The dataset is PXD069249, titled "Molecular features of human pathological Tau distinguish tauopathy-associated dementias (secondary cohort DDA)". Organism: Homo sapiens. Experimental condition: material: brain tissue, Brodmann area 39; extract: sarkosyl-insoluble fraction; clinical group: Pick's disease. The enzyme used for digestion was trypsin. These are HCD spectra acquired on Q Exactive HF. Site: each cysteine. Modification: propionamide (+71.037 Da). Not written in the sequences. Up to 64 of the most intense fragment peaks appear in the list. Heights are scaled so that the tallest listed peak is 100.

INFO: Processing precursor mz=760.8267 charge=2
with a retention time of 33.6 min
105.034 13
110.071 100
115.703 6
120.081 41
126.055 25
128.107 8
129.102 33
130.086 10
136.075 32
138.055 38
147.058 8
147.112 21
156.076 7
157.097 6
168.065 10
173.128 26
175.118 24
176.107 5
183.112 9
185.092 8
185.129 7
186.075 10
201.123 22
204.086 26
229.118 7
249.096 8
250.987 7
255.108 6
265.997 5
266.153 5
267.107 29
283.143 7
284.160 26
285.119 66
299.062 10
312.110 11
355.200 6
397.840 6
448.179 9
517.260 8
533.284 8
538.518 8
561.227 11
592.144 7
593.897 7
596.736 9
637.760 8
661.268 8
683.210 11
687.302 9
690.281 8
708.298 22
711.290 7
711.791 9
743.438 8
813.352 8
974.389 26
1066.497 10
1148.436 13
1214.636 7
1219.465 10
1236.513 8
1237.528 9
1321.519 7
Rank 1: VTTACHEFFEHE
P(correct): 0.99
Molecular formula: C67H93N17O22S
Precursor mass error: -0.9 ppm
Intensity explained: 49%
Backbone bonds with an ion: 9 of 11
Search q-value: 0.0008
From protein: Protein S100-B (S100B, P04271)
Residues: 81-92
Species: Homo sapiens
Order not shown by the fragments: H6-E7, F9-E10
Ions assigned: y2 at 285.119, y4 at 561.227, y5 at 708.298, y7 at 974.389, y8 at 1148.436, y9 at 1219.465, y11++ at 711.290, b2 at 201.123, b7 at 813.352, b10 at 1236.513, b11++ at 687.302, y2-H2O at 267.107, y5-H2O at 690.281, b2-H2O at 183.112, b3-H2O at 284.160, b4-H2O at 355.200, a2 at 173.128, internal CH at 312.110, H immonium at 110.071, F immonium at 120.081, y11++ isotope at 711.791